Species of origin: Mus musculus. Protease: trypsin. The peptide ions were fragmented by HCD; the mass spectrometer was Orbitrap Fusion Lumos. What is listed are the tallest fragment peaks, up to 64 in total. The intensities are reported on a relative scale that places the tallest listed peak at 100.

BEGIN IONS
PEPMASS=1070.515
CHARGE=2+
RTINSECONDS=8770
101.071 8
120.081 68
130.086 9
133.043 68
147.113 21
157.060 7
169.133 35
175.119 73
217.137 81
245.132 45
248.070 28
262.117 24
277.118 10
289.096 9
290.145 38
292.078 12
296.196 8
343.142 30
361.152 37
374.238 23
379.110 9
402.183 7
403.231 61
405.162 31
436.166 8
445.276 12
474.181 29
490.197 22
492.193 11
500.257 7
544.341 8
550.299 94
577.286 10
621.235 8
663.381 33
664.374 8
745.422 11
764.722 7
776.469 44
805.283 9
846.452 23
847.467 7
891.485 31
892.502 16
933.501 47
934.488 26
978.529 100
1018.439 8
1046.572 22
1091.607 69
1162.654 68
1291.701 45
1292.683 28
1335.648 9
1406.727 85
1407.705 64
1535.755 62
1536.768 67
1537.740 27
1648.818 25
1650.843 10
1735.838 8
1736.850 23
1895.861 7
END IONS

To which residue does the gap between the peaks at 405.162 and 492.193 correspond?
A difference of 87.031 is observed; it matches serine (S), residue mass 87.032.

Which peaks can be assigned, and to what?
175.119 → y1 +R
290.145 → y2 +D
403.231 → y3 +L
550.299 → y4 +F
663.381 → y5 +L
776.469 → y6 +L
891.485 → y7 +D
978.529 → y8 +S
1091.607 → y9 +L
1162.654 → y10 +A
1291.701 → y11 +E
1406.727 → y12 +D
1535.755 → y13 +E
1648.818 → y14 +L
245.132 → b2 +IM
405.162 → b3 +C[Carbamidomethyl]
492.193 → b4 +S
474.181 → b4-H2O
217.137 → a2
248.070 → int(C[Carbamidomethyl]S)
292.078 → int(MC[Carbamidomethyl])
343.142 → int(C[Carbamidomethyl]SL-H2O)
361.152 → int(C[Carbamidomethyl]SL)
379.110 → int(MC[Carbamidomethyl]S)
490.197 → int(C[Carbamidomethyl]SLE)
120.081 → F immonium
133.043 → C(cam) immonium
1536.768 → y13 13C

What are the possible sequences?
IMC[Carbamidomethyl]SLEDEALSDLLFLDR (confidence 99%)

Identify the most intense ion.
The peak at m/z 978.529 is assigned to y8, which represents the last 8 residues (SDLLFLDR), charge 1+.

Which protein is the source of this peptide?
Telomere-associated protein RIF1 (Rif1, J7I1C3), residues 735 to 752.

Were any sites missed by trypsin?
Zero missed sites.

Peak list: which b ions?
b2, b3 and b4.